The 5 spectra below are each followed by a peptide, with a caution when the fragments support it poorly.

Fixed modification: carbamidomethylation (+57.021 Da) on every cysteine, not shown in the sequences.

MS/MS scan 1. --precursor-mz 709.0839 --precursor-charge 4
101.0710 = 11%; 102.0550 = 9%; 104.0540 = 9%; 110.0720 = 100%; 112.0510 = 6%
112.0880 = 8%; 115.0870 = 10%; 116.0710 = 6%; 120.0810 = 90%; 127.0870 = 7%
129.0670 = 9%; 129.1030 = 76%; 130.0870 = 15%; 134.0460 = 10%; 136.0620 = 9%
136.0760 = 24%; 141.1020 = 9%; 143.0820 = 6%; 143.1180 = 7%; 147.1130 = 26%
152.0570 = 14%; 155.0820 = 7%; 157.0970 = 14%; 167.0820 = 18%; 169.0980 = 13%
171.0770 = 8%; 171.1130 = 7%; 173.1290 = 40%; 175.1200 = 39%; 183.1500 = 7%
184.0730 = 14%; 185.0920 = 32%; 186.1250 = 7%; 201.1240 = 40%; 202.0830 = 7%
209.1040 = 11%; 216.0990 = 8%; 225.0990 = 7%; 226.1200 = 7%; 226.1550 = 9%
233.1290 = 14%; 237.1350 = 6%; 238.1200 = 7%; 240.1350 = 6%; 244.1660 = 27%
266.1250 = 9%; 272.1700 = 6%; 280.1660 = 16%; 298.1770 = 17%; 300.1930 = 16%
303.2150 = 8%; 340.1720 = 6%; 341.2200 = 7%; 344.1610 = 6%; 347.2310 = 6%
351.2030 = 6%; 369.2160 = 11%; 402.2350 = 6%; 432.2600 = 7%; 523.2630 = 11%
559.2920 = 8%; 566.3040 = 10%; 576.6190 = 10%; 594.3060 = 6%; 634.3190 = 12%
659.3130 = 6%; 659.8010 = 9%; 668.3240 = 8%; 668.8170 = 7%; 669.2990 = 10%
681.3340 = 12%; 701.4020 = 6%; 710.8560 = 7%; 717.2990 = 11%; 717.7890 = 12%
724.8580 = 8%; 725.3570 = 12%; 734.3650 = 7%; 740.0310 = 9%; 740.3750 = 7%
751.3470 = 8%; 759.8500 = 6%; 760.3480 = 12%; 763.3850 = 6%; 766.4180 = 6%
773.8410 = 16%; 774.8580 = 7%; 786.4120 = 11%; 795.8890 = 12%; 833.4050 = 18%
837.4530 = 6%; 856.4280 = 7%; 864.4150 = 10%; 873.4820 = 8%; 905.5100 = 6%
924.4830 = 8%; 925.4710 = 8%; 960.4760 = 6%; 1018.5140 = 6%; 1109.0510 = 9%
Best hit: RNSGGT[+79.9663]IGTNHNSGLPYTSAGNTHLPK via the M+2 peak
Confidence: about even, 40%
Competing matches: RNS[+79.9663]GGTIGTNHNSGLPYTSAGNTHLPK via the M+2 peak - about even, 40%
Fragment assignments for the first candidate: y1 (147.1130); y2 (244.1660); y5²⁺ (298.1770); y6³⁺ (237.1350); y7 (766.4180); y8 (837.4530); y9 (924.4830); b14²⁺ (717.2990); b15²⁺ (773.8410); y1-H2O (129.1030); y1-NH3 (130.0870); y2-H2O (226.1550); y12-H2O²⁺ (634.3190); y15-NH3²⁺ (763.3850); b3-H2O (340.1720); b8-H3PO4 (725.3570); b14-H3PO4²⁺ (668.3240); b15-H3PO4²⁺ (724.8580); int SGG-H2O (184.0730); int SGG (202.0830); int SAG (216.0990); H immonium (110.0720); R-NH3 immonium (112.0880); Y immonium (136.0760)

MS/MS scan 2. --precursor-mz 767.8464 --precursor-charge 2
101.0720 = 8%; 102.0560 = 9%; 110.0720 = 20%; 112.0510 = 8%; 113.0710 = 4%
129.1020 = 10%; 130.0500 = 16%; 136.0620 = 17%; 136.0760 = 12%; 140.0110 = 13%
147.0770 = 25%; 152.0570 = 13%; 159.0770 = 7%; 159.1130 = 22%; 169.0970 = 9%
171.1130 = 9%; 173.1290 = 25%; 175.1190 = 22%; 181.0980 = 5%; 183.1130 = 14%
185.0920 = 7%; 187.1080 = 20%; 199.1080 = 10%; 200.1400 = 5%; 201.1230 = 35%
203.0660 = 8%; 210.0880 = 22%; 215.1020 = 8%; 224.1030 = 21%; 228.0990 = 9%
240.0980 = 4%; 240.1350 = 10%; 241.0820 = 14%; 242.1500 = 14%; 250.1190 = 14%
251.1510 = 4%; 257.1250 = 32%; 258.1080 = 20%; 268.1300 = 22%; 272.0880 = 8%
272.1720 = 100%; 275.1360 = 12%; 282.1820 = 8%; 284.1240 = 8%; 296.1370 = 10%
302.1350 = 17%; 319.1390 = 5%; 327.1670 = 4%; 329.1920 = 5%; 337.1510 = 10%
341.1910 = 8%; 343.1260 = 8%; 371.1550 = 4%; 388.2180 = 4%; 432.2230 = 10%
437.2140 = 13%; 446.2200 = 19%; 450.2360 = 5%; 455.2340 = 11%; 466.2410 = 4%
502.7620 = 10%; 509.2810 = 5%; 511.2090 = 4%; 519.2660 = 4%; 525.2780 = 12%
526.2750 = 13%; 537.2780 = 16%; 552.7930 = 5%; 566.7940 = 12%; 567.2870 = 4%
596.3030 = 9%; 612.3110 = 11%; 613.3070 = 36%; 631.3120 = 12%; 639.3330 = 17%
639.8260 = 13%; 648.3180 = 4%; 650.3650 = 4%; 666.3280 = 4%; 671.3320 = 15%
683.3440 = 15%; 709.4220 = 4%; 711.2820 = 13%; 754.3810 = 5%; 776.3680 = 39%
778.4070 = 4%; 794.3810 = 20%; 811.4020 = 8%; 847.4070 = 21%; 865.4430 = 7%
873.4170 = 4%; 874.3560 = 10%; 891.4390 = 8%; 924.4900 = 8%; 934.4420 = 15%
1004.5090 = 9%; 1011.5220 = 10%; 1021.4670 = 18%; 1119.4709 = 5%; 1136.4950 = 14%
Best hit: ASS[+79.9663]PTSLQASHLQQ
Confidence: more likely than not, 70%
Competing matches: ASSPT[+79.9663]SLQASHLQQ - less likely, 25%
Fragment assignments for the first candidate: y1 (147.0770); y2 (275.1360); y3 (388.2180); y4 (525.2780); y5 (612.3110); y6 (683.3440); y7 (811.4020); y8 (924.4900); y9 (1011.5220); b2 (159.0770); y1-NH3 (130.0500); y2-H2O (257.1250); y2-NH3 (258.1080); y6-NH3 (666.3280); y7-NH3 (794.3810); y11-H2O²⁺ (596.3030); y12-H3PO4²⁺ (639.8260); b3-H3PO4 (228.0990); b8-H3PO4 (754.3810); Q immonium (101.0720); H immonium (110.0720)

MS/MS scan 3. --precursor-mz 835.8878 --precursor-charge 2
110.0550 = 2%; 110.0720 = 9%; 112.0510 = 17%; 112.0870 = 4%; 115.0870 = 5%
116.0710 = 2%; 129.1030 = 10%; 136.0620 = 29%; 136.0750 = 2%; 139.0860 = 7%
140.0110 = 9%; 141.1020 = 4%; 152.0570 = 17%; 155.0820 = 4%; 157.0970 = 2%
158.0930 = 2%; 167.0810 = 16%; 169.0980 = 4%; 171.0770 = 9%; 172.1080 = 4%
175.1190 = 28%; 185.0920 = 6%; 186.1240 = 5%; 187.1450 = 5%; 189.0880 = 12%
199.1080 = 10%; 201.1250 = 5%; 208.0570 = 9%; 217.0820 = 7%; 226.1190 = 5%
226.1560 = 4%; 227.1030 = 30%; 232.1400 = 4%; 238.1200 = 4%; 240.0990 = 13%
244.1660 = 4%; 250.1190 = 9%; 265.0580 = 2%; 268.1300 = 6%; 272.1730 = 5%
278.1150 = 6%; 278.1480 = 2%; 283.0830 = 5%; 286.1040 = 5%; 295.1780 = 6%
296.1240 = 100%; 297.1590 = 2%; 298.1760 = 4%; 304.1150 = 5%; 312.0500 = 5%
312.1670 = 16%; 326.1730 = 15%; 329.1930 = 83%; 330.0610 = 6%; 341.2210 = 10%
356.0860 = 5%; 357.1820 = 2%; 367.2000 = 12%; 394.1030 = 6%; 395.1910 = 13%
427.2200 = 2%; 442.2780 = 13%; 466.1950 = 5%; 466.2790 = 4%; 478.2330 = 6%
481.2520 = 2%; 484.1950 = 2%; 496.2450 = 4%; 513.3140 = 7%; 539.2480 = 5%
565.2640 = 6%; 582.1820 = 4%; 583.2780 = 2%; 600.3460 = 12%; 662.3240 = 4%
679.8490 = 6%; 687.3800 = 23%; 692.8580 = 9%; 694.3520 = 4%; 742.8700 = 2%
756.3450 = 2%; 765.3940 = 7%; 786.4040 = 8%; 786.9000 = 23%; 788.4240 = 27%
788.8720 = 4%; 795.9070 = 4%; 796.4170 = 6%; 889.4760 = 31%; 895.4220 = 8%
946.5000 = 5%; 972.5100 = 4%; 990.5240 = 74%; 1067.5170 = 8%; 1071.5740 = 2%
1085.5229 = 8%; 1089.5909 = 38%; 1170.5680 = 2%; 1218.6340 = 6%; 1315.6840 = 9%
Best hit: STS[+79.9663]PEVTTTSSALPGR
Confidence: almost certain, 98%
Competing matches: -
Explained intensity: 50% | Order not shown by the fragments: S1-T2
Fragment assignments: y1 (175.1190); y2 (232.1400); y3 (329.1930); y4 (442.2780); y5 (513.3140); y6 (600.3460); y7 (687.3800); y8 (788.4240); y9 (889.4760); y10 (990.5240); y11 (1089.5909); y12 (1218.6340); y13 (1315.6840); b2 (189.0880); b3 (356.0860); b5 (582.1820); y1-NH3 (158.0930); y3-NH3 (312.1670); y10-H2O (972.5100); y11-H2O (1071.5740); y14-H3PO4²⁺ (692.8580); b2-H2O (171.0770); b6-H3PO4 (583.2780); p-H3PO4²⁺ (786.9000); int PG (155.0820); int PE-CO (199.1080); int VT (201.1250); int PE (227.1030); int S[+79.9663]P (265.0580); int PEV (326.1730); int S[+79.9663]PE (394.1030); int PEVT (427.2200); R-NH3 immonium (112.0870)

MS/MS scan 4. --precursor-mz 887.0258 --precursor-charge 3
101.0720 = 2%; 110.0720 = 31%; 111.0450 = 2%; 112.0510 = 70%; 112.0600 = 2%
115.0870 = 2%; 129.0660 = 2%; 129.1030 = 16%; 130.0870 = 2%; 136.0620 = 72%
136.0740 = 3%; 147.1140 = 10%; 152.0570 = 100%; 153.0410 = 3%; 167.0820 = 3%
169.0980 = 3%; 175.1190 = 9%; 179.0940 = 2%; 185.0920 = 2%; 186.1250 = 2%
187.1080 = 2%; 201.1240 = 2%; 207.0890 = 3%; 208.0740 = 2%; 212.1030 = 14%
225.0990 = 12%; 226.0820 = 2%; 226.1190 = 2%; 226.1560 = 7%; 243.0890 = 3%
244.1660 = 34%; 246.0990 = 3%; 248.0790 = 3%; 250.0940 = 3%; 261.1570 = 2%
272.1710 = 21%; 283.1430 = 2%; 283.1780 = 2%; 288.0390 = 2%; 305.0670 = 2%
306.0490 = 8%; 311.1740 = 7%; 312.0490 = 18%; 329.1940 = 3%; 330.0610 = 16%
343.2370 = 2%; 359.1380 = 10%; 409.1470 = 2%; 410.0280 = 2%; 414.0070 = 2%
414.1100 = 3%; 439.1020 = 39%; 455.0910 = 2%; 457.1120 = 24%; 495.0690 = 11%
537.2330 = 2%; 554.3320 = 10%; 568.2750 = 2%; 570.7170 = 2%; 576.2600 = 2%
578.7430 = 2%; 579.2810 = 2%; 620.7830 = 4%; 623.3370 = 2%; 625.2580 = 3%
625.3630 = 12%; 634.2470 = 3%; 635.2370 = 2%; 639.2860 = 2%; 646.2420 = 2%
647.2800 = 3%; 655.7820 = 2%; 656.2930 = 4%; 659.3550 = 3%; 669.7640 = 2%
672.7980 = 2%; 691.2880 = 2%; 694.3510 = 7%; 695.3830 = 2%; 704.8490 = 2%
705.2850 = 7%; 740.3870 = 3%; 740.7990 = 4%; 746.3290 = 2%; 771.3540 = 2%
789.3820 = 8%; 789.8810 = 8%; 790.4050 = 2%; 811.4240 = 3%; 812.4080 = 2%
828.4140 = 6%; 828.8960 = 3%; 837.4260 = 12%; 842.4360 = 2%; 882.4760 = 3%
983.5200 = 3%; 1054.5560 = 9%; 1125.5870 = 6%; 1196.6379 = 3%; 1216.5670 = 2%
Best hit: HSS[+79.9663]DKGS[+79.9663]THS[+79.9663]AQAAATAADAPNVPK
Confidence: less likely, 35%
Competing matches: HSS[+79.9663]DKGST[+79.9663]HS[+79.9663]AQAAATAADAPNVPK - less likely, 30%; HSSDKGS[+79.9663]T[+79.9663]HS[+79.9663]AQAAATAADAPNVPK - less likely, 10%; HS[+79.9663]SDKGS[+79.9663]THS[+79.9663]AQAAATAADAPNVPK - less likely, 5%
Fragment assignments for the first candidate: y1 (147.1140); y2 (244.1660); y3 (343.2370); y5 (554.3320); y6 (625.3630); y7 (740.3870); y8 (811.4240); y9 (882.4760); y10 (983.5200); y11 (1054.5560); y12 (1125.5870); y13 (1196.6379); b2 (225.0990); y1-H2O (129.1030); y1-NH3 (130.0870); y2-H2O (226.1560); b2-H2O (207.0890); b4-H3PO4 (409.1470); b5-H3PO4 (537.2330); Q immonium (101.0720); H immonium (110.0720)

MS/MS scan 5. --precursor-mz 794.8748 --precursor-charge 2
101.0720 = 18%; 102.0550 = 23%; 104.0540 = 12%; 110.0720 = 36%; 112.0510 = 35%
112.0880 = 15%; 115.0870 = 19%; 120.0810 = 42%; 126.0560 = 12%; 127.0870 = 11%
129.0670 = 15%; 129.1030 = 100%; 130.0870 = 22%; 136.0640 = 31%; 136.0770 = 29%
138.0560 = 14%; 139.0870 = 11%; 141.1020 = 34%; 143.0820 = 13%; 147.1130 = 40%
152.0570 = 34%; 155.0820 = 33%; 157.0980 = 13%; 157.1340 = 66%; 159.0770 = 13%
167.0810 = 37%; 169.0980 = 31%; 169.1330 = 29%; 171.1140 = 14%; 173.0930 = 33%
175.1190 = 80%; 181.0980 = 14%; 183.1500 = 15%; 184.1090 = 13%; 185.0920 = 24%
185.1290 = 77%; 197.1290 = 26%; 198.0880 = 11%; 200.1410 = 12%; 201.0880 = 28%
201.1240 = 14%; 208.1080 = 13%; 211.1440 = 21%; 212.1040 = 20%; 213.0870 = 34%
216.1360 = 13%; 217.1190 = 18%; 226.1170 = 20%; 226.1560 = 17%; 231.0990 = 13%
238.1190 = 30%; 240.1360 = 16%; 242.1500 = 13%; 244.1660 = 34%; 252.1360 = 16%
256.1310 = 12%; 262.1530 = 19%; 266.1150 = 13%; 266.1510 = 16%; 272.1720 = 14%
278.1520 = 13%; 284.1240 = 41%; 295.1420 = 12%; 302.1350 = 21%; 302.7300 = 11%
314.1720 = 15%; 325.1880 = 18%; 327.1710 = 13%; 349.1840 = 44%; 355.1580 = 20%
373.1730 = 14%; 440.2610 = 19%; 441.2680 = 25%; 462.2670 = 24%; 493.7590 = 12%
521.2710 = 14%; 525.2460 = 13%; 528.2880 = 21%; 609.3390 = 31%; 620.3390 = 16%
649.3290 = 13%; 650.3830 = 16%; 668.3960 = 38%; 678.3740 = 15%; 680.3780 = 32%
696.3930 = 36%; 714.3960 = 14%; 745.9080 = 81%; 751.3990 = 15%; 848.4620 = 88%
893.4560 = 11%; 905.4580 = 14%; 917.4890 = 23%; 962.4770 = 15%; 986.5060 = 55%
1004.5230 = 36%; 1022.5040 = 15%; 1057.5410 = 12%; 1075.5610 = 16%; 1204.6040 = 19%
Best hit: IAETASS[+79.9663]PAAFISSR via the M+1 peak
Confidence: highly likely, 95%
Competing matches: -
Explained intensity: 30% | Order not shown by the fragments: I1-A2, T4-S7
Fragment assignments: y1 (175.1190); y2 (262.1530); y3 (349.1840); y4 (462.2670); y5 (609.3390); y6 (680.3780); y7 (751.3990); y8 (848.4620); b2 (185.1290); b3 (314.1720); y9-H3PO4 (917.4890); y10-H3PO4 (1004.5230); y11-H3PO4 (1075.5610); a2 (157.1340); int PAA (240.1360); int AET-H2O (284.1240); int AET (302.1350); int AETA (373.1730); E immonium (102.0550); R-NH3 immonium (112.0880); F immonium (120.0810)

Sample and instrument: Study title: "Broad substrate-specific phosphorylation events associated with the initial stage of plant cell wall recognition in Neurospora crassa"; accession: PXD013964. The sample originates from Neurospora crassa. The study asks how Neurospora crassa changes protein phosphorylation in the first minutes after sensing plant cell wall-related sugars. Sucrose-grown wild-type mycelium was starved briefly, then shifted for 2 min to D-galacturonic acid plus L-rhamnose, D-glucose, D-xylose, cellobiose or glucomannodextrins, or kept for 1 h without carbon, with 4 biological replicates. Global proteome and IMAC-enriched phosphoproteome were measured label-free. Proteolysis: trypsin. Data were collected on Q Exactive.